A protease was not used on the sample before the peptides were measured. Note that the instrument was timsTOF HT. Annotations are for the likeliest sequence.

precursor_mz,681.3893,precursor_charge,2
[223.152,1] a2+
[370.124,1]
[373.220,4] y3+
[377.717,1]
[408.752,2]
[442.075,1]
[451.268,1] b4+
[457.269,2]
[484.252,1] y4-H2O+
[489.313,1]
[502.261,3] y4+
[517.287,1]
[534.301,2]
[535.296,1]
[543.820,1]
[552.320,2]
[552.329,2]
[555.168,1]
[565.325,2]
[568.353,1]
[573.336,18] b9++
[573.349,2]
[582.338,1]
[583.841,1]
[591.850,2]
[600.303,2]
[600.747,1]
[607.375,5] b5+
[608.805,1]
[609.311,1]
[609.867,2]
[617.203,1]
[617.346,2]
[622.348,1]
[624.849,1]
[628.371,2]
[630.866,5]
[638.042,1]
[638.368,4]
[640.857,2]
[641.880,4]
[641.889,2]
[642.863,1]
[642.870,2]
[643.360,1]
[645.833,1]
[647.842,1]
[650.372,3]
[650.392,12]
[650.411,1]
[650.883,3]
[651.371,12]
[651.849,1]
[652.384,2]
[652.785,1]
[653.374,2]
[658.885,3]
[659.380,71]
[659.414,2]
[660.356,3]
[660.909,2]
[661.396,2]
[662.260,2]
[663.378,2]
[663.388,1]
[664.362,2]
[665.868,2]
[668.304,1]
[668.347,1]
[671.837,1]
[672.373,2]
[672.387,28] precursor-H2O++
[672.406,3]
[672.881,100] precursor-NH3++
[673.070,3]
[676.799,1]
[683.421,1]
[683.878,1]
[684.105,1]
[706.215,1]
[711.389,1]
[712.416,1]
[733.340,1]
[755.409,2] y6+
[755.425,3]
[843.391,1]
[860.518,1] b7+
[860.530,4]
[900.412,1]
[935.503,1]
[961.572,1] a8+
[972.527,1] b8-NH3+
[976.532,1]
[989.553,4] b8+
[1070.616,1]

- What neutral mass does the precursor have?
  1360.764 Da, from (m/z − 1.00728) × 2.

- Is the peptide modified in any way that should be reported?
  No, none to report.

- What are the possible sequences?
  * HIVTRPRERPT | very likely, 90%

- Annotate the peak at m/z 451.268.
  Identity of m/z 451.268: b4+ - the first 4 residues (HIVT), charge 1+.

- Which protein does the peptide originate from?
  NADH dehydrogenase [ubiquinone] 1 beta subcomplex subunit 9 (Ndufb9, Q9CQJ8), residues 169 to 179.

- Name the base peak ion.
  The peak at m/z 672.881 belongs to precursor-NH3++, i.e. the whole peptide after loss of ammonia.

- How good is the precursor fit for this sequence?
  The computed m/z is 681.3917; the error is therefore -3.5 ppm.